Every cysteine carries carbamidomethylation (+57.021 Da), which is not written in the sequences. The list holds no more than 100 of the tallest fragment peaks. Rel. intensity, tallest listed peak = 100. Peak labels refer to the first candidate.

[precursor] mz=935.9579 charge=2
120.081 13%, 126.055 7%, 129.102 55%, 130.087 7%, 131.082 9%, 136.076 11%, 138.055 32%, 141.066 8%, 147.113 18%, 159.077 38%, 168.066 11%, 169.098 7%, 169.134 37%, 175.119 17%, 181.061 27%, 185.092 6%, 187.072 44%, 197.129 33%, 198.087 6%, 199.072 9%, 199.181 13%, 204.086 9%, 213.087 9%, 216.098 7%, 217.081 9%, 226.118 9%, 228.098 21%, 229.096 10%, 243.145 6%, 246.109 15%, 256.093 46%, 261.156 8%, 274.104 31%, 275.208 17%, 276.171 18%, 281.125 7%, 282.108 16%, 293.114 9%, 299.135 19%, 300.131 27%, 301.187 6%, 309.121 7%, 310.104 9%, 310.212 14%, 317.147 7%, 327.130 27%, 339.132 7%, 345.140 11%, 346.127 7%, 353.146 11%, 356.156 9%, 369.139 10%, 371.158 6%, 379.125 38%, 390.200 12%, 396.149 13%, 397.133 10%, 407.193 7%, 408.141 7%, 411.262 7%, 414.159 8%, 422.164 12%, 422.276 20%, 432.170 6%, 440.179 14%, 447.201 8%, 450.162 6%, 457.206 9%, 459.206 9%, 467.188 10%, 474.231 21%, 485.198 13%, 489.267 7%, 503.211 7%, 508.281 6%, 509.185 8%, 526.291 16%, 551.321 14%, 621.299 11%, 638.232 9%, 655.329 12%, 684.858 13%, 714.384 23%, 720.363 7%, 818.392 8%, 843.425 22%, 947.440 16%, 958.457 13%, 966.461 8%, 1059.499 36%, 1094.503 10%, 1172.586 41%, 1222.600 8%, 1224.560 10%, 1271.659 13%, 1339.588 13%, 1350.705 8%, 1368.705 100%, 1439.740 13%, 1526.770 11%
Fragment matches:
- 147.113: y(1) +K
- 275.208: y(2) +K
- 422.276: y(3) +F
- 551.321: y(4) +E
- 714.384: y(5) +Y
- 843.425: y(6) +E
- 958.457: y(7) +D
- 1059.499: y(8) +T
- 1172.586: y(9) +L
- 1271.659: y(10) +V
- 1368.705: y(11) +P
- 684.858: y(11)++
- 1439.740: y(12) +A
- 1526.770: y(13) +S
- 187.072: b(2) +GE
- 274.104: b(3) +S
- 345.140: b(4) +A
- 432.170: b(5) +S
- 503.211: b(6) +A
- 129.102: y(1)-H2O
- 130.087: y(1)-NH3
- 1350.705: y(11)-H2O
- 256.093: b(3)-H2O
- 327.130: b(4)-H2O
- 414.159: b(5)-H2O
- 485.198: b(6)-H2O
- 159.077: a(2)
- 246.109: a(3)
- 317.147: a(4)
- 169.098: AP internal
- 169.134: PV-CO internal
- 197.129: PV internal
- 199.072: ES-H2O internal
- 217.081: ES internal
- 276.171: FK internal
- 293.114: EY internal
- 310.212: PVL internal
- 346.127: TDE internal
- 408.141: DEY internal
- 411.262: PVLT internal
- 440.179: YEF internal
- 459.206: LTDE internal
- 509.185: TDEY internal
- 526.291: PVLTD internal
- 655.329: PVLTDE internal
- 120.081: immonium F
- 136.076: immonium Y
Best match: GESASAPVLTDEYEFKK [very high, 99%]
PTMs: none; Formula: C83H127N19O30; Error: +0.9 ppm; Matched intensity: 60%; Bonds covered: 15 of 16; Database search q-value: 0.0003; From protein: Sulfatase-modifying factor enzyme-like domain-containing protein (TDE_2714, Q73J62); Protein positions: 181-197; Taxon: Treponema denticola

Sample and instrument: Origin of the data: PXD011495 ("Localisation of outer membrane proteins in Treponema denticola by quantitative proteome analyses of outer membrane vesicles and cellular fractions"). Taxon: Treponema denticola ATCC 35405. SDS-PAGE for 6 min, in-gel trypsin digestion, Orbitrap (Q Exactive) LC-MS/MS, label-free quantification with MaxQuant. Recorded for this sample: strain: ATCC 35405. enzyme=trypsin. Measured on Q Exactive (HCD).